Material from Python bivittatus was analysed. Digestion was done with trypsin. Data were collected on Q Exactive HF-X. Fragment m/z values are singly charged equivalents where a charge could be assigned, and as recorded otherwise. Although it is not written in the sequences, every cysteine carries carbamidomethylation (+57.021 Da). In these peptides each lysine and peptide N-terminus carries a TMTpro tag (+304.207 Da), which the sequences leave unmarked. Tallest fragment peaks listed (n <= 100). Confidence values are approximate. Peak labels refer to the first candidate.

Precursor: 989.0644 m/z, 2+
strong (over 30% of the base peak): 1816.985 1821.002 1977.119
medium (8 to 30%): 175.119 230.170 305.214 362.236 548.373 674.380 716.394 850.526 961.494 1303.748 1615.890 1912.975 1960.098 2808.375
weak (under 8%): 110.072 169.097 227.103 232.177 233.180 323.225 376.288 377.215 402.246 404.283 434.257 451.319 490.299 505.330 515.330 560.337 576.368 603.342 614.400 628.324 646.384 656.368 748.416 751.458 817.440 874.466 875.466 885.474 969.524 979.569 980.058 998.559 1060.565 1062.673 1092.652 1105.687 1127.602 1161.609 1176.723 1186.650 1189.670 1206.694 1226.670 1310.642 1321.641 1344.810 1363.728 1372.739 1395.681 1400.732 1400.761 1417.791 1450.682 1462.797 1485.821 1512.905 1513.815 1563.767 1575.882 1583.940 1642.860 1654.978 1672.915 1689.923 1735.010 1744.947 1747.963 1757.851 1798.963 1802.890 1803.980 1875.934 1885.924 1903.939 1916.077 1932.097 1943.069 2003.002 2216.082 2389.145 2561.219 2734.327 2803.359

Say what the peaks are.
175.119 y1+ | 402.246 y3+ | 515.330 y4+ | 614.400 y5+ | 751.458 y6+ | 850.526 y7+ | 979.569 y8+ | 1092.652 y9+ | 1206.694 y10+ | 1303.748 y11+ | 1417.791 y12+ | 1615.890 y14+ | 362.236 b1+ | 560.337 b3+ | 674.380 b4+ | 885.474 b6+ | 998.559 b7+ | 1127.602 b8+ | 1226.670 b9+ | 1363.728 b10+ | 1462.797 b11+ | 1575.882 b12+ | 1689.923 b13+ | 1189.670 y10-NH3+ | 1400.761 y12-NH3+ | 656.368 b4-H2O+ | 646.384 a4+ | 980.058 prec-H2O++ | 1977.119 prec+ | 110.072 imm H | 305.214 tag ion

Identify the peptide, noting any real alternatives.
GPTNPNLEVHVLNLR (confidence 99%)

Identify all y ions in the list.
y1, y3, y4, y5, y6, y7, y8, y9, y10, y11, y12 and y14.

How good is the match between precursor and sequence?
We calculate m/z 989.0637, so the error is +0.7 ppm.